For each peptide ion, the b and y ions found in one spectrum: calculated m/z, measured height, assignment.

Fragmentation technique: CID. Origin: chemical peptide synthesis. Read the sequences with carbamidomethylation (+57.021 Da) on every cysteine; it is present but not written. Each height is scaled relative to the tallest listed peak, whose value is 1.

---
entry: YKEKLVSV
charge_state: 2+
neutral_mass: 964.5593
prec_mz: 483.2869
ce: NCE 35
MZ: [205.118,275.155,292.166,304.187,381.231,401.755,417.271,421.208,424.747,545.366,549.303,662.387,674.408,761.456,802.503,848.488]
y: [0.34,0.06,0.28,0.03,0.11,0.29,0.03,0.11,0.35,0.16,0.07,0.08,1.00,0.54,0.05,0.13]
ion: ["y2","b4 2+","b2","y3","b6 2+","y7 2+","y4","b3","b7 2+","y5","b4","b5","y6","b6","y7","b7"]

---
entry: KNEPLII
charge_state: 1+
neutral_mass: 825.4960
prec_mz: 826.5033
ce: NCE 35
MZ: [243.145,245.186,372.188,455.323,469.241,582.325,584.365,695.409,698.408]
y: [0.01,0.02,0.12,0.25,0.02,0.11,0.05,1.00,0.06]
ion: ["b2","y2","b3","y4","b4","b5","y5","b6","y6"]

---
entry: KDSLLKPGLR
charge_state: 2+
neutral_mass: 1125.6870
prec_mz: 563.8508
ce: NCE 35
MZ: [175.119,244.129,288.203,331.161,342.232,343.216,345.224,391.742,398.774,442.277,444.245,476.795,499.803,557.329,570.372,683.456,685.424,796.540,839.499,883.572,952.583,998.599]
y: [0.06,0.12,0.02,0.04,0.02,0.11,0.02,0.02,0.04,1.00,0.04,0.04,0.60,0.07,0.23,0.29,0.21,0.11,0.04,0.26,0.06,0.17]
ion: ["y1","b2","y2","b3","y6 2+","b6 2+","y3","b7 2+","y7 2+","y4","b4","b9 2+","y9 2+","b5","y5","y6","b6","y7","b8","y8","b9","y9"]

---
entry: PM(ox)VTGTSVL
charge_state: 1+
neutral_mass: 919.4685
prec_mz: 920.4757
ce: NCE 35
MZ: [344.164,445.212,502.233,577.319,603.281,676.388,690.313,789.381]
y: [0.62,0.43,0.17,0.29,0.55,0.24,0.36,1.00]
ion: ["b3","b4","b5","y6","b6","y7","b7","b8"]

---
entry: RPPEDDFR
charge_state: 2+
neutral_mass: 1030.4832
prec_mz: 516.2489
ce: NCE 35
MZ: [175.119,254.161,322.187,437.214,438.198,480.257,552.241,595.283,710.310,778.337,857.379,875.389]
y: [0.02,0.04,1.00,0.08,0.03,0.02,0.01,0.11,0.97,0.05,0.03,0.07]
ion: ["y1","b2","y2","y3","y7 2+","b4","y4","b5","b6","y6","b7","y7"]

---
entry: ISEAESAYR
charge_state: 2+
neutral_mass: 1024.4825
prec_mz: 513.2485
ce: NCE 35
MZ: [175.119,201.123,313.151,330.166,338.182,401.203,409.219,413.190,456.707,496.251,530.246,617.278,625.294,688.315,696.331,825.374,851.378,912.406]
y: [0.05,0.31,0.04,0.09,0.26,0.22,0.21,0.09,0.10,0.65,0.14,0.04,0.64,0.07,0.71,1.00,0.04,0.47]
ion: ["y1","b2","y5 2+","b3","y2","b4","y3","y7 2+","y8 2+","y4","b5","b6","y5","b7","y6","y7","b8","y8"]

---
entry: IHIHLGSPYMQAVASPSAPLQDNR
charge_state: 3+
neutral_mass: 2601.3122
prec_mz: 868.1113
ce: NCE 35
MZ: [289.162,404.189,407.214,499.257,532.247,542.773,578.291,614.377,627.826,639.327,645.331,671.399,674.845,724.379,727.373,742.384,758.431,759.898,803.414,813.421,851.940,855.484,895.456,900.453,922.952,930.975,979.501,997.506,1036.043,1084.538,1100.073,1149.587,1155.575,1157.586,1176.592,1254.644,1277.646,1348.683,1447.751,1518.789,1605.821]
y: [0.02,0.03,0.01,0.10,0.02,0.04,0.02,0.02,0.01,0.06,0.01,0.02,0.24,0.50,0.01,0.23,0.08,0.70,1.00,0.05,0.05,0.01,0.05,0.05,0.04,0.30,0.01,0.57,0.04,0.29,0.06,0.03,0.23,0.07,0.01,0.04,0.01,0.02,0.03,0.02,0.02]
ion: ["y2","y3","y7 2+","y9 2+","y4","y10 2+","y11 2+","b5","y12 2+","b11 2+","y5","b6","b12 2+","b13 2+","y14 2+","y6","b7","b14 2+","b15 2+","y7","b16 2+","b8","b17 2+","y8","y17 2+","b18 2+","b19 2+","y9","b20 2+","y10","b21 2+","b10","y11","b22 2+","y22 2+","y12","b11","b12","b13","b14","b15"]

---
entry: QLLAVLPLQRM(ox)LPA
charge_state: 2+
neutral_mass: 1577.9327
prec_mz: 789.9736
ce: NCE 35
MZ: [242.150,300.192,355.234,426.271,471.266,525.340,527.807,577.342,603.328,612.860,638.424,640.381,669.402,696.923,731.387,735.476,745.450,844.471,848.560,941.524,976.619,1054.608,1132.720,1153.676,1224.713,1279.755,1337.797,1392.840]
y: [0.01,0.01,0.05,0.05,0.01,0.15,0.03,0.01,0.12,0.01,0.30,0.22,0.05,0.56,0.10,0.04,0.14,0.02,0.03,1.00,0.05,0.39,0.01,0.10,0.09,0.02,0.03,0.29]
ion: ["b2","y3","b3","b4","y8 2+","b5","y9 2+","y10 2+","y5","y11 2+","b6","b11 2+","y12 2+","b12 2+","y6","b7","b13 2+","y7","b8","y8","b9","y9","b10","y10","y11","b11","y12","b12"]

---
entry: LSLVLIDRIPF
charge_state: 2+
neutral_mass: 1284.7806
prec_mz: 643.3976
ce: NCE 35
MZ: [263.139,314.207,376.223,413.276,455.790,512.332,526.360,532.324,543.340,560.858,586.856,754.471,760.435,873.519,910.572,972.588,1023.656,1085.672]
y: [0.47,0.02,0.03,0.06,0.01,0.03,0.08,0.05,0.02,0.05,0.04,0.02,0.19,0.20,0.07,0.05,1.00,0.01]
ion: ["y2","b3","y3","b4","b8 2+","b9 2+","b5","y4","y9 2+","b10 2+","y10 2+","b7","y6","y7","b8","y8","b9","y9"]

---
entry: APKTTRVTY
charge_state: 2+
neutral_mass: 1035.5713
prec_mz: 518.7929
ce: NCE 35
MZ: [169.097,182.081,283.129,297.192,328.198,370.701,377.732,398.240,428.256,434.748,483.274,499.287,538.298,639.346,655.389,740.394,754.457,855.505,868.489]
y: [0.04,0.06,0.05,0.09,0.02,0.01,0.03,0.05,0.29,1.00,0.52,0.01,0.03,0.21,0.03,0.61,0.05,0.04,0.19]
ion: ["b2","y1","y2","b3","b6 2+","y6 2+","b7 2+","b4","b8 2+","y7 2+","y8 2+","b5","y4","y5","b6","y6","b7","b8","y7"]

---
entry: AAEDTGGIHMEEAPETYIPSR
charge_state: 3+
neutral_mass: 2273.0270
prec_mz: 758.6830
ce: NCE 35
MZ: [262.151,272.124,359.204,387.151,472.288,481.751,488.199,517.269,545.220,556.737,581.791,602.242,621.259,635.351,656.777,705.304,711.832,715.326,736.399,769.825,780.362,820.349,852.385,865.441,893.925,901.880,944.449,958.423,962.494,983.425,1001.962,1006.949,1033.531,1066.484,1112.468,1162.574,1241.510,1312.547]
y: [0.02,0.02,0.30,0.03,0.40,1.00,0.05,0.12,0.02,0.04,0.01,0.01,0.10,0.22,0.27,0.13,0.09,0.06,0.27,0.03,0.08,0.20,0.02,0.12,0.31,0.24,0.23,0.38,0.42,0.02,0.23,0.01,0.04,0.28,0.04,0.01,0.07,0.46]
ion: ["y2","b3","y3","b4","y4","y8 2+","b5","y9 2+","b6","b11 2+","y10 2+","b7","b12 2+","y5","b13 2+","b14 2+","y12 2+","b8","y6","b15 2+","y13 2+","b16 2+","b9","y7","y16 2+","b17 2+","y17 2+","b18 2+","y8","b10","y18 2+","b19 2+","y9","y19 2+","b11","y10","b12","b13"]